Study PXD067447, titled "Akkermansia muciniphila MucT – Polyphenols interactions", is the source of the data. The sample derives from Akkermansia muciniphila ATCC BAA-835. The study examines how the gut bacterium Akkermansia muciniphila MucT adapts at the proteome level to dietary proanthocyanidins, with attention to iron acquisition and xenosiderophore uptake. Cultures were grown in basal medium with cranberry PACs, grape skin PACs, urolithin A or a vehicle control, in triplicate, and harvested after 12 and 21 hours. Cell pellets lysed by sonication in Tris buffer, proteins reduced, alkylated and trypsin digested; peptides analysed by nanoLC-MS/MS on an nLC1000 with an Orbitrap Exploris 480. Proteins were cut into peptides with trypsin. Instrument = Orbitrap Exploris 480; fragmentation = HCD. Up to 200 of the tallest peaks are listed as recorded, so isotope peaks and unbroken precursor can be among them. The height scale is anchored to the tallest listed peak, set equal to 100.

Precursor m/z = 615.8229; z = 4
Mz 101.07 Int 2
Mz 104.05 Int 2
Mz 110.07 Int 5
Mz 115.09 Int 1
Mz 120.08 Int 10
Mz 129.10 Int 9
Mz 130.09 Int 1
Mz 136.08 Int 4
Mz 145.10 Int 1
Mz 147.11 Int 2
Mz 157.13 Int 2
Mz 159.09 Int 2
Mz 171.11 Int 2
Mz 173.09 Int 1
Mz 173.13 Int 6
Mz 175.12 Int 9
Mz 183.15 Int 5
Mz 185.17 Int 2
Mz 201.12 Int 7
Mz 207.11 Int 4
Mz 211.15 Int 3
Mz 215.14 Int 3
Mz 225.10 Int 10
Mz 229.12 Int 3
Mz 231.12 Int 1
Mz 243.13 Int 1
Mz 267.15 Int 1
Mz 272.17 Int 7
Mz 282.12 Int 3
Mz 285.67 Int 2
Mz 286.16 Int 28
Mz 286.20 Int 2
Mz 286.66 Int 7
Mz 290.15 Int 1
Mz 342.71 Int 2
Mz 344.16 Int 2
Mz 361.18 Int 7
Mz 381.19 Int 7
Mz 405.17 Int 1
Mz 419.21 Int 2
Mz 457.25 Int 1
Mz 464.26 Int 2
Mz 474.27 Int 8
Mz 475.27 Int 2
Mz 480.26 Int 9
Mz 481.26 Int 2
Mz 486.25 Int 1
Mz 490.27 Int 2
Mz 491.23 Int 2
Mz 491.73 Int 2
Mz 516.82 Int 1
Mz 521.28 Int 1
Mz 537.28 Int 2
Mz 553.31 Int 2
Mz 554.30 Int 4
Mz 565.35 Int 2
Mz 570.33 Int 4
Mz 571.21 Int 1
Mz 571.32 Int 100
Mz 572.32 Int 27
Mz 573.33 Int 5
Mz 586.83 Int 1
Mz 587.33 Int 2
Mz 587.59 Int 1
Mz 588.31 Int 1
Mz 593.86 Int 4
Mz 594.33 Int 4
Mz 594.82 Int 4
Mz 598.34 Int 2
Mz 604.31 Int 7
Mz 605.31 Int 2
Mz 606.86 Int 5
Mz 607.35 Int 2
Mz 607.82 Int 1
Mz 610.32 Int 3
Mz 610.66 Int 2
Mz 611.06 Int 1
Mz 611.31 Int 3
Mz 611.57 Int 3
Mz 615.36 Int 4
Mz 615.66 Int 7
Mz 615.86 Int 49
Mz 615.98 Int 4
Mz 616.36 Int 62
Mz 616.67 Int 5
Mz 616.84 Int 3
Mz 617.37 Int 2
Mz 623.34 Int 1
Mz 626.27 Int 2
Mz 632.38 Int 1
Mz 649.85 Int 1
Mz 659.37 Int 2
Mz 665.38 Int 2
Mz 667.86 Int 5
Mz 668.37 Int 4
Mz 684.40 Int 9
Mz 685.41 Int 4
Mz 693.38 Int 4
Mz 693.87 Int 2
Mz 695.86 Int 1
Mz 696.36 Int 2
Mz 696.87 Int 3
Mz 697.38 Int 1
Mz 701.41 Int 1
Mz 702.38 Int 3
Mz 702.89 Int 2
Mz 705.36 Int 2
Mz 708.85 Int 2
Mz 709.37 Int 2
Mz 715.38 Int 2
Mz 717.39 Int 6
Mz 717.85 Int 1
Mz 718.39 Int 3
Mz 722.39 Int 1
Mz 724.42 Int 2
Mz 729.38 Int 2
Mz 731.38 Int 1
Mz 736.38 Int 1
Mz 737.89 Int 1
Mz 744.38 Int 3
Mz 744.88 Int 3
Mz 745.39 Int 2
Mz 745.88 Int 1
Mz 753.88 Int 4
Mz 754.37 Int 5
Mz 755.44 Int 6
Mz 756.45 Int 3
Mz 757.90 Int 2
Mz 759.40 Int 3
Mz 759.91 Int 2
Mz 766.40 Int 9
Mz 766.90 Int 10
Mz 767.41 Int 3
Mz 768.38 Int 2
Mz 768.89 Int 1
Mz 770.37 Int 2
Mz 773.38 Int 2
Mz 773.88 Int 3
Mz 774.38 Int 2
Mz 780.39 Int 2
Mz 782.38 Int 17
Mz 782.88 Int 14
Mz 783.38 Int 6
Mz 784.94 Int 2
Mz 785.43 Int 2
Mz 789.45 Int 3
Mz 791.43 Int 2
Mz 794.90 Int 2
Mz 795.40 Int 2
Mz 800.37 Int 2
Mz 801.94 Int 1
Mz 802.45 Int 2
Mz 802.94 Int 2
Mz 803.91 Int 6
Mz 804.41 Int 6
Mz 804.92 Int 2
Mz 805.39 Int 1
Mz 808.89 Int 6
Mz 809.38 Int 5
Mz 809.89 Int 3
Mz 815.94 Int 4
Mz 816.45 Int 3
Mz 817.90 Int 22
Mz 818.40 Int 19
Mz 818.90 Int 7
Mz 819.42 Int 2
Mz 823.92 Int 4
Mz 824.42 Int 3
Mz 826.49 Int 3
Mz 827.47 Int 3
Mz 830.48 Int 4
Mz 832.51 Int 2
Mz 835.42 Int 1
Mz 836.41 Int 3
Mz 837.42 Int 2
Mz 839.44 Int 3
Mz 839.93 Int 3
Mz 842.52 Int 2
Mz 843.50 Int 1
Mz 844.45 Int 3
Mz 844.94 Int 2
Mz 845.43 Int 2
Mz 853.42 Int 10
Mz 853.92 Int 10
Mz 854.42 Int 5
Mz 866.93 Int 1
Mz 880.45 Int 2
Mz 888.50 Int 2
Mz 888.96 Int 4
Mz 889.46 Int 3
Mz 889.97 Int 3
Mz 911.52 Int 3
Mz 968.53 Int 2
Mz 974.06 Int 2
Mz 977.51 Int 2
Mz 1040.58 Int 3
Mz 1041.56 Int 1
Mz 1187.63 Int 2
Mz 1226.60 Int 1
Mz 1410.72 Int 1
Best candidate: SHGVVGKFVEFFGDGAAALPLADR
Estimated probability: 0.99
Mods: none
Molecular formula: C113H170N30O32
Bonds covered: 20 of 23
Source protein: Aconitate hydratase (Amuc_0904, B2UQK1)
Protein positions: 271-294
Protein's organism: Akkermansia muciniphila
Measured neutral mass: 2459.262 Da
Fragment matches:
Imm-H	110.07
Imm-F	120.08
y(1)+	175.12
int. LP-CO	183.15
int. VE-CO	201.12
int. LP	211.15
b(2)+	225.10
int. VE	229.12
b(3)+	282.12
y(5)++	286.16
y(5)++ 13C	286.66
y(2)+	290.15
y(6)++	342.71
y(3)-NH3+	344.16
y(3)+	361.18
b(4)+	381.19
y(4)-NH3+	457.25
y(4)+	474.27
y(4)+ 13C	475.27
b(5)+	480.26
b(5)+ 13C	481.26
b(6)+	537.28
y(5)-H2O+	553.31
y(5)-NH3+	554.30
y(5)+	571.32
y(5)+ 13C	572.32
y(5)+ 13C2	573.33
precursor-H2O++++	611.31
precursor-NH3++++	611.57
b(7)+	665.38
b(12)++	667.86
b(12)++ 13C	668.37
y(6)+	684.40
y(6)+ 13C	685.41
b(13)++	696.36
b(14)++	753.88
y(7)+	755.44
y(7)+ 13C	756.45
b(15)-H2O++	773.38
b(15)-NH3++	773.88
b(15)-NH3++ 13C	774.38
b(15)++	782.38
b(15)++ 13C	782.88
b(15)++ 13C2	783.38
b(16)-H2O++	808.89
b(16)-NH3++	809.38
b(16)++	817.90
b(16)++ 13C	818.40
b(16)++ 13C2	818.90
y(8)+	826.49
b(17)++	853.42
b(17)++ 13C	853.92
b(9)+	911.52
b(21)-H2O++	1041.56
b(11)+	1187.63